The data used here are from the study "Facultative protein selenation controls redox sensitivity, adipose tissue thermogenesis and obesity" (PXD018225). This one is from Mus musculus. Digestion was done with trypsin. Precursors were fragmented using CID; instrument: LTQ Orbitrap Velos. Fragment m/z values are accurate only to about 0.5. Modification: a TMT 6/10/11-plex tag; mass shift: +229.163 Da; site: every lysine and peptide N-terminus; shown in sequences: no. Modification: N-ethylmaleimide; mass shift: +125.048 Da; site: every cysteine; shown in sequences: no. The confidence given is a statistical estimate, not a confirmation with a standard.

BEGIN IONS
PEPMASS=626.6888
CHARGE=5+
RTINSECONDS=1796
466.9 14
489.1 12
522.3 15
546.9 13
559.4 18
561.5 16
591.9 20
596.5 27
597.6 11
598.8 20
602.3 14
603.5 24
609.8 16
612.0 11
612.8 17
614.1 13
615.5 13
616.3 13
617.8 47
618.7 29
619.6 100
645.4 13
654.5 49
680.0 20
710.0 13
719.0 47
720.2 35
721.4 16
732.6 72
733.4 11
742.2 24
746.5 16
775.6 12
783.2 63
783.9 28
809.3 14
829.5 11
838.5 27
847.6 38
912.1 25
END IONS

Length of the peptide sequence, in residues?
The peptide has 24 residues.

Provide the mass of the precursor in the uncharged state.
First m/z − 1.00728, then × 5: 3128.408 Da.

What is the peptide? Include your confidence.
AAPVHTGEEDAEETPHHWWTDTCR
Match confidence: secure, 99%

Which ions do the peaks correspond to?
546.9: y7++
732.6: y10++
847.6: y12++
912.1: y13++
561.5: b9++
654.5: b11++
719.0: b12++
783.2: b13++ or y11++

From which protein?
Processing of 1, ribonuclease P/MRP family, (S. cerevisiae) (Pop1, Q8K205), residues 449 to 472.

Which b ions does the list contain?
b9, b11 and b12.

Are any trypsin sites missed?
There are none.